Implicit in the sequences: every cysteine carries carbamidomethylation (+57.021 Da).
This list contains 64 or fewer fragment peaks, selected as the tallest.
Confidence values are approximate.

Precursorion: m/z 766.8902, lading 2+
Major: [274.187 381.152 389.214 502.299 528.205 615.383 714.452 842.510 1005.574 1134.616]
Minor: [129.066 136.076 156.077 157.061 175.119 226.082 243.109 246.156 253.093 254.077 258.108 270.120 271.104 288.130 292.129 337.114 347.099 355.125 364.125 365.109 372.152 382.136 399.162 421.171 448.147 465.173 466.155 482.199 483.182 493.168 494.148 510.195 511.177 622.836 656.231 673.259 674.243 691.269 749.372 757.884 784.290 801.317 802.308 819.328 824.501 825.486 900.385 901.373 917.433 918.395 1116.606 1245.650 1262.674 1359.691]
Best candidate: [Formyl]-QNQEYQVLLDVR
Estimated probability: 0.75
Alternatives: something unlisted (confidence 0.25)
Measured neutral mass: 1531.766 Da
Peak annotations:
129.07: a1
136.08: immonium Y
157.06: b1
175.12: y1
243.11: a2
253.09: b2-H2O
254.08: b2-NH3
258.11: int. QE
271.10: b2
274.19: y2
292.13: int. YQ
372.15: int. NQE
381.15: b3-H2O
382.14: b3-NH3
389.21: y3
399.16: b3
421.17: int. QEY
502.30: y4
510.20: b4-H2O
511.18: b4-NH3
528.21: b4
615.38: y5
622.84: y10-H2O 2+
673.26: b5-H2O
674.24: b5-NH3
691.27: b5
714.45: y6
757.88: parent-H2O 2+
801.32: b6-H2O
802.31: b6-NH3
819.33: b6
824.50: y7-H2O
825.49: y7-NH3
842.51: y7
900.39: b7-H2O
901.37: b7-NH3
918.40: b7
1005.57: y8
1116.61: y9-H2O
1134.62: y9
1245.65: y10-NH3
1262.67: y10
1359.69: y11-NH3

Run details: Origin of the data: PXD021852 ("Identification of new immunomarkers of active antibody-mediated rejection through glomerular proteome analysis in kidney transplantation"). This sample is of Homo sapiens origin. Sample conditions: material: laser-microdissected glomeruli from FFPE kidney allograft biopsy. The protease used was trypsin. Run on Orbitrap Fusion Lumos.